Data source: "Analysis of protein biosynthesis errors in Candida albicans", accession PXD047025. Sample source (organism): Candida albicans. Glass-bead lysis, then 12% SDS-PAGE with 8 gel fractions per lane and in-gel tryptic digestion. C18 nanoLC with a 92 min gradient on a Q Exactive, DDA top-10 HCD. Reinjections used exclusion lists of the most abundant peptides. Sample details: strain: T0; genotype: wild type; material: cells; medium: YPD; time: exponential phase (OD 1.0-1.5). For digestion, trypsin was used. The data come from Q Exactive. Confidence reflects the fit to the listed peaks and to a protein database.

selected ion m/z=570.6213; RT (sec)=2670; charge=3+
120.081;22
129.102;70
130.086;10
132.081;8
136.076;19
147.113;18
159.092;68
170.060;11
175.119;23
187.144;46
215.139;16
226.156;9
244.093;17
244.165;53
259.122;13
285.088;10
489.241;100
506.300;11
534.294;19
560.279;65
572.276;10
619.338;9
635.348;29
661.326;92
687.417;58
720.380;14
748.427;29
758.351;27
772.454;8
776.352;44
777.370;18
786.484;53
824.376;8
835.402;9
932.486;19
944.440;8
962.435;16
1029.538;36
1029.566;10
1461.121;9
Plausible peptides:
* TIKYEIWDTAGQER, very strong
Modified residues: none
Theoretical neutral mass: 1708.8420 Da
Precursor mass error: +0.0 ppm
Intensity explained: 54%
Bond coverage: 9 of 13
Protein: Rab family GTPase (VPS21, Q59X89)
Position in protein: 58-71
Precursor neutral mass: 1708.842 Da
Fragment ions:
175.119,y1
489.241,y4
560.279,y5
661.326,y6
776.352,y7
962.435,y8
215.139,b2
506.300,b4
635.348,b5
748.427,b6
758.351,y7-18
187.144,a2
534.294,IKYE internal
136.076,immonium Y
159.092,immonium W